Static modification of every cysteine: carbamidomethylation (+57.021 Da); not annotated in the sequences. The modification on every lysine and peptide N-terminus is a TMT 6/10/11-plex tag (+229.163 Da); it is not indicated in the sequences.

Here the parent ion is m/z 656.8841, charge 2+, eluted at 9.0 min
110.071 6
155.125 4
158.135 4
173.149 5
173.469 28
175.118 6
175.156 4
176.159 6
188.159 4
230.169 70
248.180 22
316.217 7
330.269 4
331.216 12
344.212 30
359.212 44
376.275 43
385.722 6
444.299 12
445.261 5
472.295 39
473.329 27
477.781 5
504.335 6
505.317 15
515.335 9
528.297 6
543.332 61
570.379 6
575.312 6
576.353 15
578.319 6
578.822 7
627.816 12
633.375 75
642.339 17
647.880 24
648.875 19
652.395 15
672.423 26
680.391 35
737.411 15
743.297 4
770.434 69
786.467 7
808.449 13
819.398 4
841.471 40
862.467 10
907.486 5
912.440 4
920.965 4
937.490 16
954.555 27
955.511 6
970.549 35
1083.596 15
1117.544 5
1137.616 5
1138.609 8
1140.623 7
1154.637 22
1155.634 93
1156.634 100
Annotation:
- 376.275: y1 +K
- 505.317: y2 +E
- 576.353: y3 +A
- 633.375: y4 +G
- 770.434: y5 +H
- 385.722: y5²⁺
- 841.471: y6 +A
- 954.555: y7 +L
- 477.781: y7²⁺
- 359.212: b1 +E
- 472.295: b2 +L
- 543.332: b3 +A
- 680.391: b4 +H
- 737.411: b5 +G
- 808.449: b6 +A
- 937.490: b7 +E
- 331.216: a1
- 444.299: a2
- 515.335: a3
- 652.395: a4
- 647.880: precursor-H2O²⁺
- 110.071: imm. H
- 230.169: intact tag
Rank 1: ELAHGAEK, 99%
PTMs: only the fixed ones; Molecular formula: C52[13C]8H99N13[15N]2O17; Calculated mass: 1311.7552 Da; Mass error: -1.2 ppm; Intensity explained: 52%; Bonds covered: 7 of 7; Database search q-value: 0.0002; Protein: PH domain-containing protein (CTHT_0043960, G0S8Z2); Residues: 202-209; Organism: Chaetomium thermophilum; Observed mass: 1311.754 Da

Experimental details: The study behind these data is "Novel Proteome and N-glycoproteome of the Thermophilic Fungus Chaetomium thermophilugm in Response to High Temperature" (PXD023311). The biological material was derived from Thermochaetoides thermophila. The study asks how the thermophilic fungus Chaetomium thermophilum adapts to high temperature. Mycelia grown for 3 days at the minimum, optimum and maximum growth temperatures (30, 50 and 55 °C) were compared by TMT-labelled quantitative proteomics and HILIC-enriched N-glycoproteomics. Conditions of this sample: strain: CGMCC 3.17990; material: mycelium; medium: CCM medium; time: 3 days growth; temperature: 30, 50 and 55 °C mixed in one TMT set; fraction: 9. The proteins underwent trypsin digestion. Spectra were acquired by HCD fragmentation; the instrument was Q Exactive Plus.